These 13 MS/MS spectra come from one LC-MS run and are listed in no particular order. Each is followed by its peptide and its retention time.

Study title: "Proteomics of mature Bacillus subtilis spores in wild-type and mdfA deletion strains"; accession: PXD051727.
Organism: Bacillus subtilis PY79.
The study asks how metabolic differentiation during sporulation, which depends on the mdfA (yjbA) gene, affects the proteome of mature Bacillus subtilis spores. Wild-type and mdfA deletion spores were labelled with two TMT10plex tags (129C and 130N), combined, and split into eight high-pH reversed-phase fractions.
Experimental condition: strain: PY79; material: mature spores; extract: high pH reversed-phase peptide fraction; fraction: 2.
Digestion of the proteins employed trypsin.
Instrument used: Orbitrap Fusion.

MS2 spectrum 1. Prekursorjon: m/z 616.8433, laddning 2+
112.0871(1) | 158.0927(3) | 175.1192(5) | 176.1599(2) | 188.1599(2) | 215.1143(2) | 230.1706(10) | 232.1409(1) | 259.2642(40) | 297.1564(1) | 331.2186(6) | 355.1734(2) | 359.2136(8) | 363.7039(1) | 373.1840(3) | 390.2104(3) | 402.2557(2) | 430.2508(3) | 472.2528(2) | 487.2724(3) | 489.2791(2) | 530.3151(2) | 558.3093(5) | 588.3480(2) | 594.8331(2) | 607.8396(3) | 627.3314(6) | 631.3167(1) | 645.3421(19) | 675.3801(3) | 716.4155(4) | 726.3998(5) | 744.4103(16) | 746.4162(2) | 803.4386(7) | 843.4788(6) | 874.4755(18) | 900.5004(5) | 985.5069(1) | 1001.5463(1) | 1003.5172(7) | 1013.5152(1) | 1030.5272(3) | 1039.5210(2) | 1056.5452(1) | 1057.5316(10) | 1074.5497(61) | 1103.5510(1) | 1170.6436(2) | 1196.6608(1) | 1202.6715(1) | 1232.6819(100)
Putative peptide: (tmt)-EAGASVVGTGR (99%)
Peak annotations:
- 112.0871: Imm-R-NH3
- 158.0927: y1-NH3
- 175.1192: y1
- 215.1143: y2-NH3
- 230.1706: whole tag
- 232.1409: y2
- 331.2186: a1
- 359.2136: b1
- 373.1840: y4-NH3
- 390.2104: y4
- 402.2557: a2
- 430.2508: b2
- 472.2528: y5-NH3
- 487.2724: b3
- 489.2791: y5
- 530.3151: a4
- 558.3093: b4
- 588.3480: y6
- 607.8396: precursor-H2O^2
- 627.3314: b5-H2O
- 645.3421: b5
- 675.3801: y7
- 716.4155: a6
- 726.3998: b6-H2O
- 744.4103: b6
- 746.4162: y8
- 803.4386: y9
- 843.4788: b7
- 874.4755: y10
- 900.5004: b8
- 1001.5463: b9
- 1232.6819: precursor
Eluted at 22.2 min

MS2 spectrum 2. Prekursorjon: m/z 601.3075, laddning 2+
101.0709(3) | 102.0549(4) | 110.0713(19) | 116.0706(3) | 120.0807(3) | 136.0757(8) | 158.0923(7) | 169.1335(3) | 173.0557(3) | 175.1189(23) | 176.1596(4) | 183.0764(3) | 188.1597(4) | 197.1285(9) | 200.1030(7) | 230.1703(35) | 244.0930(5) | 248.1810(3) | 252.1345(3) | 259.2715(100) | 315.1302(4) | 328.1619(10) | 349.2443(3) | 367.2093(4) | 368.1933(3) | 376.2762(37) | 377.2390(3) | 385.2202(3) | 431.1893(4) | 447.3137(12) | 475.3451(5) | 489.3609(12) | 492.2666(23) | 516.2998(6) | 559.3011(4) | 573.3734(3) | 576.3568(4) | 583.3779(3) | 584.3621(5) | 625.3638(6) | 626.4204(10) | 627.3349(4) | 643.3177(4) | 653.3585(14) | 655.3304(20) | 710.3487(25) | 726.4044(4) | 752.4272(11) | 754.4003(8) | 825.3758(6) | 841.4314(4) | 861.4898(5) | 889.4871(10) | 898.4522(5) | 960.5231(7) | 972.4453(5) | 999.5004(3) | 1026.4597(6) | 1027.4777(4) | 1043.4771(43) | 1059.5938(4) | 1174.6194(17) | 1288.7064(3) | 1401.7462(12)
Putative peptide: (tmt)-FDYVSGER (99%)
Peak annotations:
- 102.0549: Imm-E
- 120.0807: Imm-F
- 136.0757: Imm-Y
- 158.0923: y1-NH3
- 175.1189: y1
- 230.1703: whole tag
- 349.2443: a1
- 377.2390: b1
- 431.1893: y4-NH3
- 492.2666: b2
- 627.3349: a3
- 655.3304: b3
- 710.3487: y6
- 726.4044: a4
- 754.4003: b4
- 825.3758: y7
- 841.4314: b5
- 898.4522: b6
Eluted at 42.7 min

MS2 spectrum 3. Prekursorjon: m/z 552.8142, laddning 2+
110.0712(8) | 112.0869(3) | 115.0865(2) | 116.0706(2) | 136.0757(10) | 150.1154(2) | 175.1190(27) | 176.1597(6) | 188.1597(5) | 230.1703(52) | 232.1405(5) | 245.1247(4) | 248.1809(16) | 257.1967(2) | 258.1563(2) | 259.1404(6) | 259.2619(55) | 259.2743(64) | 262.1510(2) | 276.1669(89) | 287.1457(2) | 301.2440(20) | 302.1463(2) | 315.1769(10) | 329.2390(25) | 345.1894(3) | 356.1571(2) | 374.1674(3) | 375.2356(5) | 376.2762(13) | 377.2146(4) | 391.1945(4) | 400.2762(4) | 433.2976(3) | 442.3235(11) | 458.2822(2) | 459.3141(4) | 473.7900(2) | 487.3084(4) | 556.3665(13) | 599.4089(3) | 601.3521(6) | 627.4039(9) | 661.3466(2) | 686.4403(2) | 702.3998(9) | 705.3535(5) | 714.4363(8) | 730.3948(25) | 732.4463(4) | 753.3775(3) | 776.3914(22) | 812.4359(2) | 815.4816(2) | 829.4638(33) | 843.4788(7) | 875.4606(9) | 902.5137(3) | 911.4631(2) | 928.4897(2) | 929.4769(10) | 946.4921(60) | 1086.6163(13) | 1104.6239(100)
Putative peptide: (tmt)-VASGGELSR (99%)
Peak annotations:
- 112.0869: Imm-R-NH3
- 175.1190: y1
- 230.1703: whole tag
- 245.1247: y2-NH3
- 262.1510: y2
- 301.2440: a1
- 329.2390: b1
- 375.2356: y3
- 400.2762: b2
- 459.3141: a3
- 487.3084: b3
- 601.3521: b5
- 702.3998: a6
- 705.3535: y7
- 730.3948: b6
- 776.3914: y8
- 815.4816: a7
- 843.4788: b7
- 1104.6239: precursor
Eluted at 22.9 min

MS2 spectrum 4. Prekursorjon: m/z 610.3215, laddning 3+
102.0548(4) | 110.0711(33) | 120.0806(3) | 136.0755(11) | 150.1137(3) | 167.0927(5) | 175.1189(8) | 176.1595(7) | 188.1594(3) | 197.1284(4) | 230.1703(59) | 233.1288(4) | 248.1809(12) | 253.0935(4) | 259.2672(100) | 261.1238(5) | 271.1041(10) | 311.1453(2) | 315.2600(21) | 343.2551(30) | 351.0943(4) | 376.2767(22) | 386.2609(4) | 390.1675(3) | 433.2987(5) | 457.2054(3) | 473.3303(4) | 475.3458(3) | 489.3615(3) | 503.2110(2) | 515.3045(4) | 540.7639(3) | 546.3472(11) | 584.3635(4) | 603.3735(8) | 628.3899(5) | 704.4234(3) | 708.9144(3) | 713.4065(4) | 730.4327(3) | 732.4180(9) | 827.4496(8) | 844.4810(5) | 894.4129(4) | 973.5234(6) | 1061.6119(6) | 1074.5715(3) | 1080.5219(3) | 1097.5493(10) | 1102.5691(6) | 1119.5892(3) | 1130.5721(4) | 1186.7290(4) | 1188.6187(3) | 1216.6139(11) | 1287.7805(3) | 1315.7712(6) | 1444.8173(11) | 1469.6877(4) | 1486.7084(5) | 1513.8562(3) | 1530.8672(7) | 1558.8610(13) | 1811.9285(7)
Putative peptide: (tmt)-IPYEPK(tmt)EENHD (99%)
Peak annotations:
- 102.0548: Imm-E
- 110.0711: Imm-H
- 136.0755: Imm-Y
- 230.1703: whole tag
- 253.0935: y2-H2O
- 271.1041: y2
- 315.2600: a1
- 343.2551: b1
- 390.1675: int(PYE)
- 540.7639: y7-NH3^2
- 584.3635: int(EPK(tmt))
- 603.3735: b3
- 704.4234: a4
- 713.4065: int(EPK(tmt)E)
- 732.4180: b4
- 827.4496: int(PK(tmt)EEN)
- 844.4810: int(PYEPK(tmt))
- 973.5234: int(PYEPK(tmt)E)
- 1080.5219: y7-NH3
- 1097.5493: y7
- 1186.7290: b6
- 1287.7805: a7
- 1315.7712: b7
- 1444.8173: b8
- 1469.6877: y10-NH3
- 1486.7084: y10
- 1530.8672: a9
- 1558.8610: b9
Eluted at 41.3 min

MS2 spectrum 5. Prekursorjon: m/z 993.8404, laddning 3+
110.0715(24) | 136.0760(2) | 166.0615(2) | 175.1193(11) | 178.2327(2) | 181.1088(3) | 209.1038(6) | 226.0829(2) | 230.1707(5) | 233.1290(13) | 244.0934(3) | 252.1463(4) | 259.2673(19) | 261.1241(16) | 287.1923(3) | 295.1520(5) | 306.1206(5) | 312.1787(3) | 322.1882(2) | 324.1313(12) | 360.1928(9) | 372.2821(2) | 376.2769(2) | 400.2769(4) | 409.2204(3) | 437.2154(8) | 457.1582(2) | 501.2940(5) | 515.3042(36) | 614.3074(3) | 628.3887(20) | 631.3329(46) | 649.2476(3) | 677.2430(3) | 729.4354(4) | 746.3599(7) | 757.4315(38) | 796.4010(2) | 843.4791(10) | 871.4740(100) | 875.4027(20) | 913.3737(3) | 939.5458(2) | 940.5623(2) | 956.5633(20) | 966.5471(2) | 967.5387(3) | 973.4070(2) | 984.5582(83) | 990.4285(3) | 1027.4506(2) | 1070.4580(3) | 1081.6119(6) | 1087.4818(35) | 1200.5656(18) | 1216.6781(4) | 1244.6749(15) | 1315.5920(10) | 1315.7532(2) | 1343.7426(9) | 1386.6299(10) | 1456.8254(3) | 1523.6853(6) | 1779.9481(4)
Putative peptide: (tmt)-GLDIENLPYVIHADIPDEDGYVHR (99%)
Peak annotations:
- 110.0715: Imm-H
- 136.0760: Imm-Y
- 175.1193: y1
- 181.1088: int(HA-CO)
- 209.1038: int(HA)
- 226.0829: int(EN-H2O)
- 230.1707: whole tag
- 233.1290: int(PY-CO)
- 244.0934: int(EN)
- 261.1241: int(PY)
- 287.1923: b1
- 295.1520: y2-NH3
- 312.1787: y2
- 322.1882: int(IHA)
- 324.1313: int(HAD)
- 360.1928: int(PYV)
- 372.2821: a2
- 400.2769: b2
- 437.2154: int(IHAD)
- 457.1582: int(PDED)
- 515.3042: b3
- 614.3074: y5-NH3
- 628.3887: b4
- 631.3329: y5
- 677.2430: int(PDEDGY)
- 729.4354: a5
- 746.3599: y6
- 757.4315: b5
- 843.4791: a6
- 871.4740: b6
- 875.4027: y7
- 956.5633: a7
- 966.5471: b7-H2O
- 967.5387: b7-NH3
- 973.4070: y8-NH3
- 984.5582: b7
- 990.4285: y8
- 1070.4580: y9-NH3
- 1081.6119: b8
- 1087.4818: y9
- 1200.5656: y10
- 1216.6781: a9
- 1244.6749: b9
- 1315.5920: y11
- 1315.7532: a10
- 1343.7426: b10
- 1386.6299: y12
- 1456.8254: b11
- 1523.6853: y13
- 1779.9481: b14
Eluted at 92.8 min

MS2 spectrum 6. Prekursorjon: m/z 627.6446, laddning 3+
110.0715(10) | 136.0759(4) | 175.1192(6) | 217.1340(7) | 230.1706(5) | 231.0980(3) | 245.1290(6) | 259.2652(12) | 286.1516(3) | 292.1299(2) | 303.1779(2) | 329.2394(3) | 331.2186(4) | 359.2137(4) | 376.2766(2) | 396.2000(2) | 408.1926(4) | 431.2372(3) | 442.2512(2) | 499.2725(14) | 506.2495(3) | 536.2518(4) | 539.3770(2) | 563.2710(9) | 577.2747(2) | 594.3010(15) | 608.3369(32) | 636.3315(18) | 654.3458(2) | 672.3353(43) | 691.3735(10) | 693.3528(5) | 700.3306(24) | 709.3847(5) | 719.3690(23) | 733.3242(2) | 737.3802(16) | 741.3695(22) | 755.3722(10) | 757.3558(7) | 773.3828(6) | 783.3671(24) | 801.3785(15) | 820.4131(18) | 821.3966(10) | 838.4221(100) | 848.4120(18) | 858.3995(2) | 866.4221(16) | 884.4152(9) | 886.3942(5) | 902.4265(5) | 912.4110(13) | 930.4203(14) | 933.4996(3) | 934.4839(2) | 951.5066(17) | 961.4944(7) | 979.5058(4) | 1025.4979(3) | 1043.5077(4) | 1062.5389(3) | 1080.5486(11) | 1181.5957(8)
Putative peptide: (tmt)-EM(ox)GHTELPFYQQR (99%)
Peak annotations:
- 110.0715: Imm-H
- 136.0759: Imm-Y
- 175.1192: y1
- 217.1340: int(PF-CO)
- 230.1706: whole tag
- 231.0980: int(TE)
- 245.1290: int(PF)
- 286.1516: y2-NH3
- 292.1299: int(YQ)
- 303.1779: y2
- 331.2186: a1
- 359.2137: b1
- 408.1926: int(PFY)
- 431.2372: y3
- 442.2512: b2-CH4SO
- 499.2725: b3-CH4SO
- 506.2495: b2
- 536.2518: int(PFYQ)
- 563.2710: b3
- 577.2747: y4-NH3
- 594.3010: y4
- 636.3315: b4-CH4SO
- 672.3353: a4
- 700.3306: b4
- 737.3802: b5-CH4SO
- 741.3695: y5
- 773.3828: a5
- 783.3671: b5-H2O
- 801.3785: b5
- 821.3966: y6-NH3
- 838.4221: y6
- 866.4221: b6-CH4SO
- 902.4265: a6
- 912.4110: b6-H2O
- 930.4203: b6
- 934.4839: y7-NH3
- 951.5066: y7
- 979.5058: b7-CH4SO
- 1025.4979: b7-H2O
- 1043.5077: b7
- 1062.5389: y8-H2O
- 1080.5486: y8
- 1181.5957: y9
Eluted at 44.6 min

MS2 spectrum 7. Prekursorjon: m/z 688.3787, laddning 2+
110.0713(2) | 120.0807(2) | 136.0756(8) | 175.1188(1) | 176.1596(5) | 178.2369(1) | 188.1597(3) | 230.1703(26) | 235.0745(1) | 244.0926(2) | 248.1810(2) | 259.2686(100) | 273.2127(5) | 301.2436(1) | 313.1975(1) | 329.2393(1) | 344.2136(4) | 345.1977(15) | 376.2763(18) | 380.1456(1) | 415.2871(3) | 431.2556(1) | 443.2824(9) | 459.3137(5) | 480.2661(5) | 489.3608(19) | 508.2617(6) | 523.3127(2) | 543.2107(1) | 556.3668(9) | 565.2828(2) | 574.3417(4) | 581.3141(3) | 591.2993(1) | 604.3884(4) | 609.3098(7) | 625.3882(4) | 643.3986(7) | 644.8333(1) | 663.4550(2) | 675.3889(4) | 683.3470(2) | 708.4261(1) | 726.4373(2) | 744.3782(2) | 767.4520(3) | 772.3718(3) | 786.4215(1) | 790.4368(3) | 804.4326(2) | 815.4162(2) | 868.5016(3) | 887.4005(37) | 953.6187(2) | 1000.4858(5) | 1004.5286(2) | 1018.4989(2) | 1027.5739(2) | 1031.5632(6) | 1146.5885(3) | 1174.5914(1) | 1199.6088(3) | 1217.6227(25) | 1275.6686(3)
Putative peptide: (tmt)-DYTYDIK(tmt) (99%)
Peak annotations:
- 136.0756: Imm-Y
- 230.1703: whole tag
- 345.1977: b1
- 376.2763: y1
- 380.1456: int(TYD)
- 480.2661: a2
- 489.3608: y2
- 508.2617: b2
- 543.2107: int(YTYD)
- 581.3141: a3
- 591.2993: b3-H2O
- 604.3884: y3
- 609.3098: b3
- 744.3782: a4
- 767.4520: y4
- 772.3718: b4
- 868.5016: y5
- 887.4005: b5
- 1000.4858: b6
- 1031.5632: y6
Eluted at 47.8 min

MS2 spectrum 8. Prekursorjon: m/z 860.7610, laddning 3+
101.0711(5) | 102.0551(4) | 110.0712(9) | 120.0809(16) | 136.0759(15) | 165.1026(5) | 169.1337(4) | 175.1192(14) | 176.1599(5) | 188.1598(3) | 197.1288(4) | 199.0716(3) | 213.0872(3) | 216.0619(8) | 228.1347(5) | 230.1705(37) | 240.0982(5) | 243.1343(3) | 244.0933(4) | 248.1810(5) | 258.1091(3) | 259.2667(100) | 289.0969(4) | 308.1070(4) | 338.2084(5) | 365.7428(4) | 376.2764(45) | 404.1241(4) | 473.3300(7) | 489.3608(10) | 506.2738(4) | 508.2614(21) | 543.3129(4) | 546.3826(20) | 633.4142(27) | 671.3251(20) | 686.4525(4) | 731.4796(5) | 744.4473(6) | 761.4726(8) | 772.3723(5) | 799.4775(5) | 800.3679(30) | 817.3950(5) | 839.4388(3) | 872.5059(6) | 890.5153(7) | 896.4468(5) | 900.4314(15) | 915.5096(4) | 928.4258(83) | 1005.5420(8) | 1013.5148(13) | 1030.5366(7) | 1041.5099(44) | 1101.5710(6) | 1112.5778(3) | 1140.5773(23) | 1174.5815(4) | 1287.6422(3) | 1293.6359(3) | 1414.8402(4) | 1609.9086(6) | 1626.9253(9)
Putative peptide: (tmt)-YDYEQLVFC(cam)QDEQSGLK(tmt) (99%)
Peak annotations:
- 101.0711: Imm-Q
- 102.0551: Imm-E
- 120.0809: Imm-F
- 136.0759: Imm-Y
- 230.1705: whole tag
- 240.0982: int(EQ-H2O)
- 244.0933: int(QD)
- 258.1091: int(EQ)
- 289.0969: int(C(cam)Q)
- 308.1070: int(FC(cam))
- 376.2764: y1
- 404.1241: int(C(cam)QD)
- 489.3608: y2
- 508.2614: b2
- 546.3826: y3
- 633.4142: y4
- 671.3251: b3
- 744.4473: y5-NH3
- 761.4726: y5
- 772.3723: a4
- 800.3679: b4
- 872.5059: y6-H2O
- 890.5153: y6
- 900.4314: a5
- 928.4258: b5
- 1005.5420: y7
- 1013.5148: a6
- 1041.5099: b6
- 1112.5778: a7
- 1140.5773: b7
- 1287.6422: b8
- 1293.6359: y9
Eluted at 79.4 min

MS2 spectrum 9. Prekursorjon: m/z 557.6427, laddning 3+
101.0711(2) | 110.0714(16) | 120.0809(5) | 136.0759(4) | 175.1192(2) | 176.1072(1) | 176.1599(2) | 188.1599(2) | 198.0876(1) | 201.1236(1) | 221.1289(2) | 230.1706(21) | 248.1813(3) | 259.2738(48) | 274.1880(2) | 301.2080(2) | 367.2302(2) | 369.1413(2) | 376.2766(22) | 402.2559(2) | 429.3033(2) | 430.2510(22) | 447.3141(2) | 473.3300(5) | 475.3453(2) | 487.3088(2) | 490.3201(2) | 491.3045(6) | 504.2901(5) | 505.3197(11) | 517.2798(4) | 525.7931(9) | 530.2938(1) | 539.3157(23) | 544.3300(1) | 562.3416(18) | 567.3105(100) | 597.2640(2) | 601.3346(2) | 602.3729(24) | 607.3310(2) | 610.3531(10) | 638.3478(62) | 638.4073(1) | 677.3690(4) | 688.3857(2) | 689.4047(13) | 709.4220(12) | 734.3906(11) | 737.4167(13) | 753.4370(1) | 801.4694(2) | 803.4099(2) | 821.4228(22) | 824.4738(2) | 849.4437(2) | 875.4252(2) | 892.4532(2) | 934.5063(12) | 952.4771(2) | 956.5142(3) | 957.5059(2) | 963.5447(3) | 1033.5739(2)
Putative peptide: (tmt)-AEHAVLSGDAK(tmt)D (99%)
Peak annotations:
- 110.0714: Imm-H
- 201.1236: int(LS)
- 230.1706: whole tag
- 301.2080: b1
- 402.2559: a2
- 429.3033: int(AK(tmt))
- 430.2510: b2
- 491.3045: y2
- 539.3157: a3
- 544.3300: y3-H2O
- 562.3416: y3
- 567.3105: b3
- 610.3531: a4
- 638.3478: b4
- 677.3690: y4
- 709.4220: a5
- 734.3906: y5
- 737.4167: b5
- 803.4099: y6-H2O
- 821.4228: y6
- 934.5063: y7
- 1033.5739: y8
Eluted at 31.0 min

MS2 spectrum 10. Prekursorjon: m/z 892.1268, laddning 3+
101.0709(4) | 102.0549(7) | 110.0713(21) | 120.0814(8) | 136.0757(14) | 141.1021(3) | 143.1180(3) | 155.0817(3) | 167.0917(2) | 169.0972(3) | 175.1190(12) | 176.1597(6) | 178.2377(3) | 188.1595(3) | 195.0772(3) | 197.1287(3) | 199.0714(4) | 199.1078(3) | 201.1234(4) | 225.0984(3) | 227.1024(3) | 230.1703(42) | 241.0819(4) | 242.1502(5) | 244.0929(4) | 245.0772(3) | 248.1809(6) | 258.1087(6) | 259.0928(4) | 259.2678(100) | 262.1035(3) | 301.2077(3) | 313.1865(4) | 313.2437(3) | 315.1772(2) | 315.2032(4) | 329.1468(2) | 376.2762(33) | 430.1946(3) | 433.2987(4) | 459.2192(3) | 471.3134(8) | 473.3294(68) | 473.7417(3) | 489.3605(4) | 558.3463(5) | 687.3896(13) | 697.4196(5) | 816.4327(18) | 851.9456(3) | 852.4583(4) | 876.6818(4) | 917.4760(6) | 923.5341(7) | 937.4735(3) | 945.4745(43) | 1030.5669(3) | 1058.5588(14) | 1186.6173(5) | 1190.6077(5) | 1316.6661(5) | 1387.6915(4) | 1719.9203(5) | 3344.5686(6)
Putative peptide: (tmt)-AGLSEEELQEAVESEFSHPK(tmt) (99%)
Peak annotations:
- 101.0709: Imm-Q
- 102.0549: Imm-E
- 110.0713: Imm-H
- 120.0814: Imm-F
- 201.1234: int(LS)
- 225.0984: int(SH)
- 230.1703: whole tag
- 241.0819: int(EE-H2O)
- 242.1502: int(LQ)
- 258.1087: int(QE)
- 259.0928: int(EE)
- 301.2077: b1
- 329.1468: int(QEA)
- 376.2762: y1
- 471.3134: b3
- 473.3294: y2
- 558.3463: b4
- 687.3896: b5
- 697.4196: y4
- 816.4327: b6
- 917.4760: a7
- 945.4745: b7
- 1030.5669: a8
- 1058.5588: b8
- 1186.6173: b9
Eluted at 90.7 min

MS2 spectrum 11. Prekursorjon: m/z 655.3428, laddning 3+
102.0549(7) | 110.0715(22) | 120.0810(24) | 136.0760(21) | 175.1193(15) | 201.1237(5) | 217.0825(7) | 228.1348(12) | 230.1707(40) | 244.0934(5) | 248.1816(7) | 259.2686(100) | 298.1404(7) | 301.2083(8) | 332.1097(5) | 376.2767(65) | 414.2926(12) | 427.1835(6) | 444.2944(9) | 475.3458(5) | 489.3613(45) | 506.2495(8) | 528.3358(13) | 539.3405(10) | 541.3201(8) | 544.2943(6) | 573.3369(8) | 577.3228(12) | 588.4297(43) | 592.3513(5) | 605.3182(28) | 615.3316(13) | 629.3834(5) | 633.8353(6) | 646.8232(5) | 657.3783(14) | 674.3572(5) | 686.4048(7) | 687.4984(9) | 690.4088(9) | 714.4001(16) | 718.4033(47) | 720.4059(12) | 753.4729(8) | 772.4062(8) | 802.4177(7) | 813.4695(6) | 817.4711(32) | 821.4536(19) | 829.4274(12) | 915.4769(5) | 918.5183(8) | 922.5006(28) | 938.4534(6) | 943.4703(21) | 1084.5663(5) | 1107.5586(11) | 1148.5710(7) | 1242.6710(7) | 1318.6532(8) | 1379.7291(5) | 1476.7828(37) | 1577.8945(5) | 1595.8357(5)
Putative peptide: (tmt)-AINEDGNVTTFEAVVR (90%)
Peak annotations:
- 102.0549: Imm-E
- 120.0810: Imm-F
- 175.1193: y1
- 230.1707: whole tag
- 301.2083: b1
- 414.2926: b2
- 444.2944: y4
- 528.3358: b3
- 573.3369: y5
- 629.3834: a4
- 657.3783: b4
- 720.4059: y6
- 772.4062: b5
- 821.4536: y7
- 829.4274: b6
- 915.4769: a7
- 922.5006: y8
- 943.4703: b7
Likely interfering peptide: (tmt)-EM(ox)VIVTDDQVVIK(tmt) (3+), giving y1 376.2767, y2 489.3613, b2 506.2495, y3 588.4297, b3 605.3182, y4 687.4984, b4 718.4033, b5 817.4711, b6 918.5183, b8 1148.5710
Eluted at 65.6 min

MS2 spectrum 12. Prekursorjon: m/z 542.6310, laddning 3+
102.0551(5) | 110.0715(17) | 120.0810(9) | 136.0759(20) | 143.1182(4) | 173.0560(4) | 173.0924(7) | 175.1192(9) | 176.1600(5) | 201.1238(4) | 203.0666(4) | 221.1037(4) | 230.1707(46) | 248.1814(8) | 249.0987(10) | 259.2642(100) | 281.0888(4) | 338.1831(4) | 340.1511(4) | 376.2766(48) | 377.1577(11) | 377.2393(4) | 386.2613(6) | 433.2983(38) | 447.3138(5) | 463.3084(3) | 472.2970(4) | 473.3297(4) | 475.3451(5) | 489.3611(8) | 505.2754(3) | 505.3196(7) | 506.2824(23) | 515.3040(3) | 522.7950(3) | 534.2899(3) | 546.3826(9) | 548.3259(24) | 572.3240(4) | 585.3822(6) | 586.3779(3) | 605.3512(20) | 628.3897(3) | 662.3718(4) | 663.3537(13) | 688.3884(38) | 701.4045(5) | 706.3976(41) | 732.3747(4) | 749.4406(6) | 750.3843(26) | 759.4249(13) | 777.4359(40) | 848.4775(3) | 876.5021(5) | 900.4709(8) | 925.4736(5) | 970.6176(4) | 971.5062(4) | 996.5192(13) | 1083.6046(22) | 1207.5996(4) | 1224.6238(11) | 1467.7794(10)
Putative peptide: (tmt)-FEVTAVSDDGK(tmt) (99%)
Peak annotations:
- 102.0551: Imm-E
- 120.0810: Imm-F
- 173.0560: int(DG)
- 173.0924: int(TA)
- 201.1238: int(VT)
- 203.0666: int(SD)
- 230.1707: whole tag
- 376.2766: y1
- 377.2393: b1
- 433.2983: y2
- 506.2824: b2
- 548.3259: y3
- 605.3512: b3
- 663.3537: y4
- 688.3884: b4-H2O
- 706.3976: b4
- 732.3747: y5-H2O
- 749.4406: a5
- 750.3843: y5
- 759.4249: b5-H2O
- 777.4359: b5
- 876.5021: b6
Eluted at 55.9 min

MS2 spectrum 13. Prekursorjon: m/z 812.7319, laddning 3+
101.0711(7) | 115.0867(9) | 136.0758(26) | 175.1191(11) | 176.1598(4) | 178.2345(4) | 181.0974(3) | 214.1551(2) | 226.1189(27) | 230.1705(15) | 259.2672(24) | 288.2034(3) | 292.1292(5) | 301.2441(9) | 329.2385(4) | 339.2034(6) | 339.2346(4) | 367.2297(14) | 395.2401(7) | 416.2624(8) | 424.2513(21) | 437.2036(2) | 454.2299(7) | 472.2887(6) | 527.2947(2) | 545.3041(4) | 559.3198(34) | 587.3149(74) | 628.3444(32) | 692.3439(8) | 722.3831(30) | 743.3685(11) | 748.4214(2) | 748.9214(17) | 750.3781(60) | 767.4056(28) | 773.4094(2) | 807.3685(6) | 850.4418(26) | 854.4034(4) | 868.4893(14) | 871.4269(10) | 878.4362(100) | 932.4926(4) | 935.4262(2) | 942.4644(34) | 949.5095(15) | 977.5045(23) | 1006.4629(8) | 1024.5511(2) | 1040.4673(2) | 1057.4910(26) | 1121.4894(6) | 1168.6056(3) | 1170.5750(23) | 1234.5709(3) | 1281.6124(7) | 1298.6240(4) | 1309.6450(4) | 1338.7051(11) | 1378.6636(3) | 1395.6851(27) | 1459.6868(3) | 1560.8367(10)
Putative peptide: (tmt)-HGYYQVPQLDAQDM(ox)EQLR (99%)
Peak annotations:
- 101.0711: Imm-Q
- 136.0758: Imm-Y
- 175.1191: y1
- 226.1189: int(PQ)
- 230.1705: whole tag
- 288.2034: y2
- 292.1292: int(YQ)
- 339.2034: int(PQL)
- 339.2346: a1
- 367.2297: b1
- 416.2624: y3
- 424.2513: b2
- 454.2299: int(PQLD)
- 527.2947: y4-H2O
- 545.3041: y4
- 559.3198: a3
- 587.3149: b3
- 628.3444: y5-CH4SO
- 692.3439: y5
- 722.3831: a4
- 743.3685: y6-CH4SO
- 750.3781: b4
- 807.3685: y6
- 850.4418: a5
- 871.4269: y7-CH4SO
- 878.4362: b5
- 935.4262: y7
- 942.4644: y8-CH4SO
- 949.5095: a6
- 977.5045: b6
- 1006.4629: y8
- 1057.4910: y9-CH4SO
- 1121.4894: y9
- 1170.5750: y10-CH4SO
- 1234.5709: y10
- 1395.6851: y12-CH4SO
- 1459.6868: y12
Eluted at 53.4 min